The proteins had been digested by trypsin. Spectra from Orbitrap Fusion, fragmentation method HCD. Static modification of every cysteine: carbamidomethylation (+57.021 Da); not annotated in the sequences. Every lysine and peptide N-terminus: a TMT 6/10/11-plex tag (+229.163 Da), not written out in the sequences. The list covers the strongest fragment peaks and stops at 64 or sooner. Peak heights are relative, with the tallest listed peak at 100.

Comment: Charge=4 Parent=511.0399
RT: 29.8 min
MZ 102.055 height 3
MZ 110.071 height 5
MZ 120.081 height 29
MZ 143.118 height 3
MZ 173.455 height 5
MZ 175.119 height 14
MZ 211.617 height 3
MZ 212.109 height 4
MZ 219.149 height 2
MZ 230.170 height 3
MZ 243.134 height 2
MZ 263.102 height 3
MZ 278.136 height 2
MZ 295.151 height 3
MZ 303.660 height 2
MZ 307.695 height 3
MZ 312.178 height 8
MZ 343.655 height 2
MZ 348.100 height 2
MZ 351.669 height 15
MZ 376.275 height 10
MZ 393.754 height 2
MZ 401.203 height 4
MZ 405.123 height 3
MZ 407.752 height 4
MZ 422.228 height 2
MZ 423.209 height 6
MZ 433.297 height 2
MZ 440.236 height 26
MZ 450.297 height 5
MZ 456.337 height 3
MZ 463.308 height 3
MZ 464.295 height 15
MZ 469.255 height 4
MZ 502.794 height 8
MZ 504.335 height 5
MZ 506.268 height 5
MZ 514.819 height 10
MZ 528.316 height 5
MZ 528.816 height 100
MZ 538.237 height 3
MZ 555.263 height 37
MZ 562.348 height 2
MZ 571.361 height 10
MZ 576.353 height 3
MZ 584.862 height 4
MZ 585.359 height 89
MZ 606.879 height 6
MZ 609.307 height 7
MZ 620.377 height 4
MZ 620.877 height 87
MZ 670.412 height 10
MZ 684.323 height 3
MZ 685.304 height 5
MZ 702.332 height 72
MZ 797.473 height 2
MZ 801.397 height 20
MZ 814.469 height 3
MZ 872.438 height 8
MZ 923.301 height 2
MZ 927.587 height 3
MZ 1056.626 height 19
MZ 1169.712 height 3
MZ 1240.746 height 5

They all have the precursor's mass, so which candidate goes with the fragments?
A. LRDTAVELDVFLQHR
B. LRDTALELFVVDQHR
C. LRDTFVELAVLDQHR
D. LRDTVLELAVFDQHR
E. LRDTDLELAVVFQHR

Best fit: D

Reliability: 99%
Interpreted peaks: imm E = 102.055, imm H = 110.071, imm F = 120.081, y1 = 175.119, y3-17(2+) = 212.109, tag ion = 230.170, int. LE = 243.134, int. FD = 263.102, y4(2+) = 278.136, y2-17 = 295.151, b3(2+) = 307.695, y2 = 312.178, y5(2+) = 351.669, y6(2+) = 401.203, b5(2+) = 407.752, y3-18 = 422.228, y3-17 = 423.209, y3 = 440.236, b6(2+) = 464.295, b7(2+) = 528.816, y4-17 = 538.237, y4 = 555.263, b8-18(2+) = 576.353, b8(2+) = 585.359, b9(2+) = 620.877, b10(2+) = 670.412, y5-18 = 684.323, y5-17 = 685.304, y5 = 702.332, b5-17 = 797.473, y6 = 801.397, y7 = 872.438, b6 = 927.587, b7 = 1056.626, b8 = 1169.712, b9 = 1240.746